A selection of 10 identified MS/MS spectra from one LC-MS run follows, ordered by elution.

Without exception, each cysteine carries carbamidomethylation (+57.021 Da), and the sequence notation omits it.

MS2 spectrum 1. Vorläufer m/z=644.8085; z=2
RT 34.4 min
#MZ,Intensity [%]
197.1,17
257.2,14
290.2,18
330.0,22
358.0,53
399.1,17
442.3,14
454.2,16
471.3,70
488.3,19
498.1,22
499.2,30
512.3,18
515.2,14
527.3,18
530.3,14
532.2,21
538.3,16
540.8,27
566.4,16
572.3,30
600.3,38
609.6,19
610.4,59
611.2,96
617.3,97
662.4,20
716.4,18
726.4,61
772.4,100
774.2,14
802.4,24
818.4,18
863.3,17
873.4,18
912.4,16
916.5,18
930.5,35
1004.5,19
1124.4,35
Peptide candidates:
1. ASAEGTGEDPNIK | secure
Modified residues: none; Elemental formula: C52H85N15O23; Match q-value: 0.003
Peak assignments: 358.0 (y6++) | 399.1 (b5-NH3+) | 454.2 (y4-NH3+) | 471.3 (y4+) | 499.2 (b6-H2O+) | 530.3 (y10++) | 609.6 (y12++) | 772.4 (y7+) | 818.4 (b9+) | 873.4 (y8+) | 912.4 (y9-H2O+) | 930.5 (y9+)

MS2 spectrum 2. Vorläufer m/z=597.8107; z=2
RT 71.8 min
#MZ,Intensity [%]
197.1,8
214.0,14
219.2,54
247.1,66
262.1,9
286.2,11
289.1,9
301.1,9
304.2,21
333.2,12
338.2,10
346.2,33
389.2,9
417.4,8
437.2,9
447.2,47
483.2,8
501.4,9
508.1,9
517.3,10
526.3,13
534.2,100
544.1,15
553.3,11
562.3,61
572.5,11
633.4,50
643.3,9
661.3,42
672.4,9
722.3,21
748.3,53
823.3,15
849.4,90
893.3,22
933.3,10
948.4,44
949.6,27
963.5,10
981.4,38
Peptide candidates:
1. VFVTDVSNASR | secure
Modified residues: none; Elemental formula: C51H83N15O18; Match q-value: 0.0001
Peak assignments: 219.2 (a2+) | 247.1 (b2+) | 262.1 (y2+) | 333.2 (y3+) | 346.2 (b3+) | 447.2 (y4+ or b4+) | 534.2 (y5+) | 562.3 (b5+) | 633.4 (y6+) | 643.3 (b6-H2O+) | 661.3 (b6+) | 748.3 (y7+) | 849.4 (y8+) | 933.3 (b9+) | 948.4 (y9+)

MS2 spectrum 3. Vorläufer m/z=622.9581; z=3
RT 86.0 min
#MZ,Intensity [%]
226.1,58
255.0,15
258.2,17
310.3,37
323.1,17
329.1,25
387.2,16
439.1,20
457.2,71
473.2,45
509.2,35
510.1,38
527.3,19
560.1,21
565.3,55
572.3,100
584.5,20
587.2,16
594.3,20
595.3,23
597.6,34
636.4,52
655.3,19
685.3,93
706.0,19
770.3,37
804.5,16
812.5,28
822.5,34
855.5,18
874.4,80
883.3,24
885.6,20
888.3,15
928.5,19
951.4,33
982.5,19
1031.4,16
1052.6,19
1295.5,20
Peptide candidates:
1. DKNDVTNEEHIDFYK | secure
Modified residues: none; Elemental formula: C81H119N21O30; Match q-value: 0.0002
Peak assignments: 226.1 (b2-H2O+) | 310.3 (y2+) | 457.2 (y3+) | 473.2 (b4+) | 572.3 (y4+ or b5+) | 597.6 (y9++) | 655.3 (b6-H2O+) | 685.3 (y5+) | 706.0 (b12++) | 770.3 (b13-H2O++) | 812.5 (y13++) | 822.5 (y6+) | 951.4 (y7+) | 1295.5 (y10+ or b11+)

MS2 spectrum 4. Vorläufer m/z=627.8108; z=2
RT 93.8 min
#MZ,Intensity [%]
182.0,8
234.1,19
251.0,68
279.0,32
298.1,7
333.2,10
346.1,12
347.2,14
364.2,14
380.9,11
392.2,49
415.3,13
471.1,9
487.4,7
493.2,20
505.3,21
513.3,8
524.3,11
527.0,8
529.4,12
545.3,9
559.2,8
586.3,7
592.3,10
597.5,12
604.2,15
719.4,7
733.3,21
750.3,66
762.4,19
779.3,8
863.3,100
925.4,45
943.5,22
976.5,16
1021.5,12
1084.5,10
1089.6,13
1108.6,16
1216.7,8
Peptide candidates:
1. DYILQECVSK | secure
Modified residues: only the fixed ones; Elemental formula: C54H87N13O19S; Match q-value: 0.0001
Peak assignments: 234.1 (y2+) | 251.0 (a2+) | 279.0 (b2+) | 333.2 (y3+) | 364.2 (a3+) | 392.2 (b3+) | 487.4 (b4-H2O+) | 493.2 (y4+) | 505.3 (b4+) | 604.2 (y5-H2O+) | 733.3 (y6-NH3+) | 750.3 (y6+) | 762.4 (b6+) | 863.3 (y7+) | 976.5 (y8+) | 1021.5 (b8+) | 1108.6 (b9+)

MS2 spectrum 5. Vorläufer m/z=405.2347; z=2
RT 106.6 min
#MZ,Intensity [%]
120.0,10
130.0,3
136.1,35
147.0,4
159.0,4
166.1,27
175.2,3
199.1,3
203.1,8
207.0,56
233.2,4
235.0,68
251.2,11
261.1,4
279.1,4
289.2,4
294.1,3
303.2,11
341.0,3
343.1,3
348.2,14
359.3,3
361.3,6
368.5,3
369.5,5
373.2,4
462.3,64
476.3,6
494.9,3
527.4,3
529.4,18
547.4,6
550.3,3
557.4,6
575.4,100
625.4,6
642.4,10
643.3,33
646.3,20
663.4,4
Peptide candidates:
1. YALPAFK | secure
Modified residues: none; Elemental formula: C41H60N8O9; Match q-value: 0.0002
Peak assignments: 120.0 (F immonium) | 130.0 (y1-NH3+) | 147.0 (y1+) | 207.0 (a2+) | 235.0 (b2+) | 294.1 (y2+) | 348.2 (b3+) | 462.3 (y4+) | 575.4 (y5+) | 646.3 (y6+) | 663.4 (b6+)

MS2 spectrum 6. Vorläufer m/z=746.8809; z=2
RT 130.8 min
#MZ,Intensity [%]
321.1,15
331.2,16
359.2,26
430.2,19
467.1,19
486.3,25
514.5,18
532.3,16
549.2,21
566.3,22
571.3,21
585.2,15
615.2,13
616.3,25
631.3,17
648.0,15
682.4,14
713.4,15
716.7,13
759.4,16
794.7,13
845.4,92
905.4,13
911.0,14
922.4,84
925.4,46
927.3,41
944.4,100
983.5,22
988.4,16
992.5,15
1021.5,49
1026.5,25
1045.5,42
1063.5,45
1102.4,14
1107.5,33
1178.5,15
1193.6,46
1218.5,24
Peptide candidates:
1. SLNAYVTENAPWK | secure
Modified residues: none; Elemental formula: C68H101N17O21; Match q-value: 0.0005
Peak assignments: 430.2 (y3+) | 549.2 (b5+) | 615.2 (y5+) | 631.3 (b6-NH3+) | 845.4 (y7+) | 944.4 (y8+) | 992.5 (b9+) | 1045.5 (b10-H2O+) | 1063.5 (b10+) | 1107.5 (y9+) | 1178.5 (y10+)

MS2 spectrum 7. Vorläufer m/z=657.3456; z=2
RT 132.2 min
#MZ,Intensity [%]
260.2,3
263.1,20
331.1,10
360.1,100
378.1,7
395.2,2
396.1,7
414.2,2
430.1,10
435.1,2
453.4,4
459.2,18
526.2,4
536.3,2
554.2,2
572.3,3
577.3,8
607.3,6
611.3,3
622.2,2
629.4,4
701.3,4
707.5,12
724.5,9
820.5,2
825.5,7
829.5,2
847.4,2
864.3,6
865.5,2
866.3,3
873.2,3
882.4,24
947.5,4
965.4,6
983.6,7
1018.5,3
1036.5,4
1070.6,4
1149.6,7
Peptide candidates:
1. EGGSTGTFFVALK | secure
Modified residues: none; Elemental formula: C60H92N14O19; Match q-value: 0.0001
Peak assignments: 260.2 (y2+) | 331.1 (b4+ or y3+) | 414.2 (b5-H2O+) | 430.1 (y4+) | 572.3 (b7-H2O+) | 577.3 (y5+) | 707.5 (y6-NH3+) | 724.5 (y6+) | 825.5 (y7+) | 864.3 (y8-H2O+) | 866.3 (b9-H2O+) | 882.4 (y8+) | 1036.5 (b11-H2O+) | 1070.6 (y10+) | 1149.6 (b12-H2O+)

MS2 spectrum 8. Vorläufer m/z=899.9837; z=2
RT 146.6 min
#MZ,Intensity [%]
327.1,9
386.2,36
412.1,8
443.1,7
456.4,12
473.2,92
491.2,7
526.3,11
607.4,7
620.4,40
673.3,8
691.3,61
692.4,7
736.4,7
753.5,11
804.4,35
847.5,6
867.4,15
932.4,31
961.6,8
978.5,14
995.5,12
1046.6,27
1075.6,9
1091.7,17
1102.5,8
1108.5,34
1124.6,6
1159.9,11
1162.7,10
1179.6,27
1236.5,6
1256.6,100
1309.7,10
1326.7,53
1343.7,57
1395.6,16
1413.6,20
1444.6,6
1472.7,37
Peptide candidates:
1. INVESPINQIAFSPNR | secure
Modified residues: none; Elemental formula: C79H127N23O25; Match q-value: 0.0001
Peak assignments: 327.1 (b3+) | 386.2 (y3+) | 456.4 (b4+) | 473.2 (y4+) | 526.3 (b5-NH3+) | 620.4 (y5+) | 673.3 (y6-H2O+) | 691.3 (y6+) | 692.4 (y6+ iso1) | 736.4 (b7-NH3+) | 753.5 (b7+) | 804.4 (y7+) | 867.4 (b8+) | 932.4 (y8+) | 978.5 (b9-NH3+) | 995.5 (b9+) | 1046.6 (y9+) | 1091.7 (b10-NH3+) | 1108.5 (b10+) | 1162.7 (b11-NH3+) | 1179.6 (b11+) | 1256.6 (y11+) | 1309.7 (b12-NH3+) | 1326.7 (b12+) | 1343.7 (y12+) | 1395.6 (b13-H2O+) | 1413.6 (b13+) | 1472.7 (y13+)

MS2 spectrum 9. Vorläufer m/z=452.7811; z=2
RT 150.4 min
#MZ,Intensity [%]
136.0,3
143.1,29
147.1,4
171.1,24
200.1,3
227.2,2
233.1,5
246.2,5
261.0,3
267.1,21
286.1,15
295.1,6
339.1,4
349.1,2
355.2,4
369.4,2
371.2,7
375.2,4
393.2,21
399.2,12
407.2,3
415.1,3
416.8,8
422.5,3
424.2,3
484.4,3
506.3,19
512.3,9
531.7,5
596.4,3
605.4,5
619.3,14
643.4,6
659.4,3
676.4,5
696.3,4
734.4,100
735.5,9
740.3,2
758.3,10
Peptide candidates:
1. GIDLLFVK | secure
Modified residues: none; Elemental formula: C44H73N9O11; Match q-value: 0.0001
Peak assignments: 143.1 (a2+) | 147.1 (y1+) | 171.1 (b2+) | 246.2 (y2+) | 286.1 (b3+) | 371.2 (a4+) | 375.2 (y3-H2O+) | 393.2 (y3+) | 399.2 (b4+) | 506.3 (y4+) | 512.3 (b5+) | 619.3 (y5+) | 659.4 (b6+) | 734.4 (y6+) | 735.5 (y6+ iso1) | 758.3 (b7+)

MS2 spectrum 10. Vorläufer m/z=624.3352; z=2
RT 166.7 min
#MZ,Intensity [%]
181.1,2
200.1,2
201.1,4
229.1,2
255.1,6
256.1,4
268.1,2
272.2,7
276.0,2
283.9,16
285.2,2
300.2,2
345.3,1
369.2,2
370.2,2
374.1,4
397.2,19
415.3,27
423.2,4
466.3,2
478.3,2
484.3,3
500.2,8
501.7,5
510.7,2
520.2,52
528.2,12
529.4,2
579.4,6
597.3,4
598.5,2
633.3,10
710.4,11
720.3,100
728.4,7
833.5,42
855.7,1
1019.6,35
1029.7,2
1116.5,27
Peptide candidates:
1. MPWLSIPFEK | secure
Modified residues: none; Elemental formula: C61H90N12O14S; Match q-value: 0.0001
Peak assignments: 201.1 (a2+) | 229.1 (b2+) | 397.2 (b3-H2O+) | 415.3 (b3+) | 423.2 (y3+) | 500.2 (a4+) | 520.2 (y4+) | 528.2 (b4+) | 529.4 (b4+ iso1) | 597.3 (b5-H2O+) | 598.5 (b5-H2O+ iso1) | 633.3 (y5+) | 710.4 (b6-H2O+) | 720.3 (y6+) | 728.4 (b6+) | 833.5 (y7+) | 1019.6 (y8+) | 1116.5 (y9+)

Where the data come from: The sample material stems from Leishmania donovani. The sample: strain: HU3; material: promastigote cells; time: mid-logarithmic growth phase; medium: RPMI with 10% fetal bovine serum and hemin. Proteolysis: trypsin. Data acquired on LTQ Orbitrap Velos. Fragment masses are of low resolution, good to about 0.5 m/z.